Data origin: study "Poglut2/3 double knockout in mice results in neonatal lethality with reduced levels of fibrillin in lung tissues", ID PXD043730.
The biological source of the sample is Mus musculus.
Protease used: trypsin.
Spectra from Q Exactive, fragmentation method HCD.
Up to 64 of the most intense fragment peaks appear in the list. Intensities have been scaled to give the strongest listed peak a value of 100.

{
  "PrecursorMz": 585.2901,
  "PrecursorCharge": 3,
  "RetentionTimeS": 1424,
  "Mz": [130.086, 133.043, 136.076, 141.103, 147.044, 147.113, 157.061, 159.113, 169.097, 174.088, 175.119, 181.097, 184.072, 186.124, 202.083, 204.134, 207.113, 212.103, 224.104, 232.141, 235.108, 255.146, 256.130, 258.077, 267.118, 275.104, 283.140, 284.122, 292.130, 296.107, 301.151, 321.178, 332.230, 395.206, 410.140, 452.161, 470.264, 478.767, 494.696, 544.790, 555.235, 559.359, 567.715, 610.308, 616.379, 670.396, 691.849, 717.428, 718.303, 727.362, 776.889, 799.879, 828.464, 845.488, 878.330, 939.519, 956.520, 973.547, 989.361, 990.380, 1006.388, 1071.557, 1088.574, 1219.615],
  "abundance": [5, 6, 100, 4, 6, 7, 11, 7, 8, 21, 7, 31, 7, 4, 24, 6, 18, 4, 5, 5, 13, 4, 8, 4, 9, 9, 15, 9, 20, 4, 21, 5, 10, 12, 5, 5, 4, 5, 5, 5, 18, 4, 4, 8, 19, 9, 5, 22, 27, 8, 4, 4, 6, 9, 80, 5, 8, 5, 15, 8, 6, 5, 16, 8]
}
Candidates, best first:
1. NSVAYMDQQTGNLK[Carbamidomethyl]K | 70%
2. something unlisted | 30%
Precursor neutral mass: 1752.848 Da
Assignments: immonium Y = 136.076, b_2 = 202.083, y_6 = 717.428, a_2 = 174.088, b_3 = 301.151, y_5 = 616.379, int. AY-CO = 207.113, y_9 = 1088.574, b_3-H2O = 283.140, int. AY = 235.108, y_2 = 332.230, y_7 = 845.488, b_3-NH3 = 284.122, y_10 2+ = 610.308, y_10 = 1219.615, y_8-NH3 = 956.520, y_12 2+ = 727.362, b_2-H2O = 184.072, y_1 = 147.113, y_7-NH3 = 828.464, y_8 = 973.547, y_9 2+ = 544.790, y_9-NH3 = 1071.557, y_11 2+ = 691.849, int. YMD = 410.140, y_1-NH3 = 130.086, y_8-NH3 2+ = 478.767, y_13 2+ = 776.889, y_4 = 559.359